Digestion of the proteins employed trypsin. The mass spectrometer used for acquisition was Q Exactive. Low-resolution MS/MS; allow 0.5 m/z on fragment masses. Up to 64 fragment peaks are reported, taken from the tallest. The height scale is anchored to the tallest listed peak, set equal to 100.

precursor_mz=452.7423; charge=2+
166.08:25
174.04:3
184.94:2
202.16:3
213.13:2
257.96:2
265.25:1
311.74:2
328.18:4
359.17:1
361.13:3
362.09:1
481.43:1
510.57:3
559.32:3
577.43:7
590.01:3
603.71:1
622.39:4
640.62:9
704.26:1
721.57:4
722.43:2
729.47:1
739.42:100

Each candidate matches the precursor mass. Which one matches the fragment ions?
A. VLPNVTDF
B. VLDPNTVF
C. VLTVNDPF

Option: B; peptide: VLDPNTVF. Match counts for b and y ions: 4 for A, 7 for B and 3 for C.

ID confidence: very high
Peak labels: 166.08 [y1], 577.43 [y5], 328.18 [b3], 739.42 [b7], 559.32 [y5-H2O], 622.39 [b6-H2O]